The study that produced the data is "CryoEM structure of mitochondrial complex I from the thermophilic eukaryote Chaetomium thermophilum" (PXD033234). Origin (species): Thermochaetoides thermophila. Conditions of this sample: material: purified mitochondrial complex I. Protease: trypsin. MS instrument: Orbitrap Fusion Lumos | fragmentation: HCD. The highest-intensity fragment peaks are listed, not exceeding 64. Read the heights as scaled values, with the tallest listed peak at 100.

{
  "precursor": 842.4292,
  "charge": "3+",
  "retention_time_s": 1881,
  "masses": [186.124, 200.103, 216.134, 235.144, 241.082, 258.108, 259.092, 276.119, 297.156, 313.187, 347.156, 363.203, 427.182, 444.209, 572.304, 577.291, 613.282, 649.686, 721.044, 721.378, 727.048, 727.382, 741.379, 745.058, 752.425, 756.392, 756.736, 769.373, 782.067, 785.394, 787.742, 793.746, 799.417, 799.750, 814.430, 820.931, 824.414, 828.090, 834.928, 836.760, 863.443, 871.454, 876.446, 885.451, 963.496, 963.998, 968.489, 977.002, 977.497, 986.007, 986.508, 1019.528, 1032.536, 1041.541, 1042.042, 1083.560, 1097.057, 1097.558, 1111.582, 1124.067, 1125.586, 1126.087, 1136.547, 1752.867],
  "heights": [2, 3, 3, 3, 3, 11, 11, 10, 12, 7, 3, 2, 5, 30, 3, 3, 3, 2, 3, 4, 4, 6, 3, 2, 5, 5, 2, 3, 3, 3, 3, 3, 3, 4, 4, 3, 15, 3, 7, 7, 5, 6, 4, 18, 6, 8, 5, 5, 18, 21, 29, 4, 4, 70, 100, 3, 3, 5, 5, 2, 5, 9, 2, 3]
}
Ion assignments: int AQ 200.103, int SK 216.134, a2 235.144, y2-H2O 258.108, y2-NH3 259.092, y2 276.119, int PAQ 297.156, int PSK 313.187, y3 347.156, y4-NH3 427.182, y4 444.209, y5 572.304, b9++ 577.291, y7 756.392, b13++ 785.394, b14++ 834.928, parent-NH3+++ 836.760, b15-H2O++ 876.446, b15++ 885.451, b17-H2O++ 968.489, b17++ 977.497, b18-H2O++ 1032.536, b18++ 1041.541, b18++ 13C 1042.042, b20++ 1125.586, b20++ 13C 1126.087, b9-NH3 1136.547, b15-NH3 1752.867
Best match: VYNSDRYVRPTFAVTPSKPAQE
How sure: 0.90
Modifications: none
Molecular formula: C113H173N31O35
Theoretical neutral mass: 2524.2710 Da
Bonds covered: 8 of 21
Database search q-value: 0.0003
Protein match: NADH dehydrogenase [ubiquinone] 1 alpha subcomplex subunit 13 (CTHT_0049240, G0SB83)
Location: 100-121
Taxon: Chaetomium thermophilum
Observed mass: 2524.266 Da
Order taken from the database: V1-R9, P10-A13, P16-S17, Q21-E22